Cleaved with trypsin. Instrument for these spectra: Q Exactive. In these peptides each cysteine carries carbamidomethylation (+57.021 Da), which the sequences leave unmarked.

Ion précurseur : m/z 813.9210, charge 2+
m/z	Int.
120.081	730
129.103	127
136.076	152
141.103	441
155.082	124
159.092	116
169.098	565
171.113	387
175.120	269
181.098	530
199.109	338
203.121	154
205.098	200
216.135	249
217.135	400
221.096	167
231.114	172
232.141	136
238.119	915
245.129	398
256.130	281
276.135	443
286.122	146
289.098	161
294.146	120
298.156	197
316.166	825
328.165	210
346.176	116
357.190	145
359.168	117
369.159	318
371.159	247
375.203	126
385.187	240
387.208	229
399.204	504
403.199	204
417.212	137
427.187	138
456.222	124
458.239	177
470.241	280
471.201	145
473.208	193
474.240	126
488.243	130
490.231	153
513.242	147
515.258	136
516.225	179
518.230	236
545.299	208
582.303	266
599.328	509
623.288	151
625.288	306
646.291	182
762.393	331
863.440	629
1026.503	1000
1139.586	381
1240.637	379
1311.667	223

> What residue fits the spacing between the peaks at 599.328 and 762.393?
The step is 163.065; tyrosine (Y) has residue mass 163.063 and matches it.

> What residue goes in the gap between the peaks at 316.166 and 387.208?
The step is 71.042; alanine (A) has residue mass 71.037 and matches it.

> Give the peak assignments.
imm(F) at 120.081 | imm(Y) at 136.076 | a2+ at 141.103 | b2+ at 169.098 | y1+ at 175.120 | internal PF-CO at 217.135 | internal PF at 245.129 | b3-H2O+ at 298.156 | b3+ at 316.166 | internal NNV at 328.165 | b4+ at 387.208 | internal PFAT at 417.212 | b5-H2O+ at 470.241 | y5-NH3+ at 582.303 | y5+ at 599.328 | y6+ at 762.393 | y7+ at 863.440 | y8+ at 1026.503 | y9+ at 1139.586 | y10+ at 1240.637 | y11+ at 1311.667

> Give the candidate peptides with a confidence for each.
APFATIYTYPNNVR (99%)

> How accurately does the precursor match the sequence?
Calculated m/z: 813.9174; error: +4.5 ppm.

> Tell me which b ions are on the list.
b2, b3 and b4.

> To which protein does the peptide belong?
Glutathione S-transferase-4 (gst-4, A7UWV5), residues 2 to 15.